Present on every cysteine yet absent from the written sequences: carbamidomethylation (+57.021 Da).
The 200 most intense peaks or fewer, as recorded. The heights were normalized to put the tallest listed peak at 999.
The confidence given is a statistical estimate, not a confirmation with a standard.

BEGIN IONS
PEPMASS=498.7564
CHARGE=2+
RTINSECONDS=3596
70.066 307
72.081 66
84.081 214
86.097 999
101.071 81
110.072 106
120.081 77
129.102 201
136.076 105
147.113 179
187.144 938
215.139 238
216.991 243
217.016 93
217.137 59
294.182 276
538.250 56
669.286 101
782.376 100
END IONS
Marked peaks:
* 86.097 = imm L/I
* 187.144 = a2
* 294.182 = y2
* 215.139 = b2
* 84.081 = imm K-NH3
* 129.102 = y1-H2O
* 147.113 = y1
* 669.286 = y5
* 782.376 = y6
* 120.081 = imm F
* 538.250 = y4
Sequence: TLIMEDFK
ID confidence: confident, 99%
Calculated monoisotopic mass: 995.4998 Da | Matched intensity: 76% | Bonds covered: 5 of 7 | Protein match: Glutamyl-tRNA(Gln) amidotransferase subunit A (gatA, Q8DSG5) | Measured neutral mass: 995.498 Da | Stretches of unproven order: T1-L2, E5-D6

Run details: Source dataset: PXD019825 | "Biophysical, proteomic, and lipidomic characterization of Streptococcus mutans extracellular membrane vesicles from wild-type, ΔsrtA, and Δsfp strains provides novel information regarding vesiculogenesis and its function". The sample was sourced from Streptococcus mutans serotype C. Cleavage enzyme: trypsin. Run on Q Exactive HF.